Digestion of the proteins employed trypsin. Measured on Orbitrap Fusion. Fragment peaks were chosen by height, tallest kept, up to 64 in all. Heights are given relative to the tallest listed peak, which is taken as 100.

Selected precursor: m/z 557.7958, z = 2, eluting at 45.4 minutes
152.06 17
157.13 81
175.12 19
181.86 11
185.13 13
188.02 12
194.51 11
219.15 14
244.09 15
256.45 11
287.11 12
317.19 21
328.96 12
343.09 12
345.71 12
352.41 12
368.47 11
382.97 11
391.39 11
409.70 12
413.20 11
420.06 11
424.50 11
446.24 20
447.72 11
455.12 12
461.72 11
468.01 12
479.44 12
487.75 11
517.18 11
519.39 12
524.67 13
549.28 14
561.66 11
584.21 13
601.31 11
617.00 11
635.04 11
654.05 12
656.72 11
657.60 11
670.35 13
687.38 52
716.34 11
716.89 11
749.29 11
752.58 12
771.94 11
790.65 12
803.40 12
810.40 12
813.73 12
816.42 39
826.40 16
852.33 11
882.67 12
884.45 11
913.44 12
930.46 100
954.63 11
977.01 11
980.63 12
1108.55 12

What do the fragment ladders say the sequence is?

Precursor m/z 557.7958 at 2+ works out to 1113.577 Da neutral mass.

y series, reading in from the C-terminus, initial value water plus a proton (19.018):
y1 175.12: +156.10 = R
y3 317.19: +142.07 = perhaps A + A
y4 446.24: +129.05 = E
y6 687.38: +241.14 = maybe L/I + Q; order not shown
y7 816.42: +129.04 = E
y8 930.46: +114.04 = N
Gap from the last y ion to MH+: 184.12 = maybe A + L/I; order not shown

From these steps alone: [gap 184.12]NE[gap 241.14]E[gap 142.07]R.

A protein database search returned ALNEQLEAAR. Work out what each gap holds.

184.12 Da is AL, whose residues add up to 184.121.
241.14 Da is QL, whose residues add up to 241.143.
142.07 Da is AA, whose residues add up to 142.074.
The peptide's calculated mass is 1113.578 Da.

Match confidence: 99%
What each peak is:
930.46: y8
157.13: a2
687.38: y6
816.42: y7
317.19: y3
446.24: y4
175.12: y1
549.28: parent-NH3^2+
670.35: y6-NH3
185.13: b2
913.44: y8-NH3